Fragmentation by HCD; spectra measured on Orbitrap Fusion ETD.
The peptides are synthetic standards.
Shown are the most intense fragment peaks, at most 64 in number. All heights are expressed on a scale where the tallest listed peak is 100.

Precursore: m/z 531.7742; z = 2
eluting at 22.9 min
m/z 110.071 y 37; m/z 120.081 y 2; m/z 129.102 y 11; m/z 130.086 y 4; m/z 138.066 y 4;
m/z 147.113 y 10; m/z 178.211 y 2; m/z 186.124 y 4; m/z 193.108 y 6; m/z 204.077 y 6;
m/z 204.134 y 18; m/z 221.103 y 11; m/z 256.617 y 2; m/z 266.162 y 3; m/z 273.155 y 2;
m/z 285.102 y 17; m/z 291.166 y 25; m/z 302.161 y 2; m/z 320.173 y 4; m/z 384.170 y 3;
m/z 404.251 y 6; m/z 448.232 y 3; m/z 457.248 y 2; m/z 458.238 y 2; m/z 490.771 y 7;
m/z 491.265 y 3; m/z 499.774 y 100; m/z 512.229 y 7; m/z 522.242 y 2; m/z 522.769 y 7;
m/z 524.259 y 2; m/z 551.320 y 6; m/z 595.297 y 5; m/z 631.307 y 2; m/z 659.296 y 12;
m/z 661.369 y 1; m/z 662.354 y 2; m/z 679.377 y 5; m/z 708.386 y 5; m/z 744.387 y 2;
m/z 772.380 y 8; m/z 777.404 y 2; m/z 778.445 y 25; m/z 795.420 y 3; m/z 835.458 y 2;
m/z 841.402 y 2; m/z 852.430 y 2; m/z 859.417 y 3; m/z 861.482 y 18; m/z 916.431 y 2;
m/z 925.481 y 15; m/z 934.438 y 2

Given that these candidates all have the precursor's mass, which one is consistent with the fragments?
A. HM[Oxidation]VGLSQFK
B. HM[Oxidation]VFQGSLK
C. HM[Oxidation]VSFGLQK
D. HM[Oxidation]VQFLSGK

Candidate D. Count the b and y ions that match: 8 for A, 9 for B, 7 for C and 16 for D.

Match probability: 0.99
Identified fragments: 499.77 precursor-CH4SO^2 | 110.07 immonium H | 778.45 y7 | 291.17 y3 | 861.48 y8-CH4SO | 204.13 y2 | 285.10 b2 | 925.48 y8 | 659.30 b5 | 221.10 b2-CH4SO | 129.10 y1-H2O | 147.11 y1 | 772.38 b6 | 522.77 precursor-H2O^2 | 512.23 b4 | 551.32 y5 | 404.25 y4 | 595.30 b5-CH4SO | 708.39 b6-CH4SO | 679.38 y6 | 186.12 y2-H2O | 130.09 y1-NH3 | 320.17 b3-CH4SO | 795.42 b7-CH4SO | 859.42 b7 | 448.23 b4-CH4SO | 384.17 b3 | 120.08 immonium F | 662.35 y6-NH3 | 744.39 a6 | 916.43 b8 | 841.40 b7-H2O | 852.43 b8-CH4SO | 631.31 a5 | 273.16 y3-H2O | 522.24 M[Oxidation]VQF internal | 256.62 b4^2 | 661.37 y6-H2O